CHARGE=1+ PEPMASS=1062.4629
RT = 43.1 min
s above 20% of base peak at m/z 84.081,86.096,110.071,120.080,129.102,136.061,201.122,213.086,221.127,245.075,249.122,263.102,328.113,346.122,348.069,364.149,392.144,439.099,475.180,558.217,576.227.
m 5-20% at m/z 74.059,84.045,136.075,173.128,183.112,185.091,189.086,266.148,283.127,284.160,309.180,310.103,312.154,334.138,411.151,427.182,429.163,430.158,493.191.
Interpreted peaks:
74.059: a1
84.045: imm. E-H2O
120.080: imm. F
136.075: imm. Y
221.127: a2
249.122: b2
283.127: y2
328.113: internal DET-H2O
346.122: internal DET
364.149: b3
392.144: internal FDE
475.180: b4-H2O
493.191: b4
576.227: b5-H2O
Proposed sequence: TFDETVSTY
Probability: 0.99
Chemical formula: C47H67N9O19
Calculated monoisotopic mass: 1061.4553 Da
Precursor mass error: +0.3 ppm
Matched intensity: 47%
Order taken from the database: T1-F2, T5-S7, T8-Y9

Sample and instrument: The sample was taken from Homo sapiens. The experiment did not involve protease digestion of the sample. Source instrument: Q Exactive.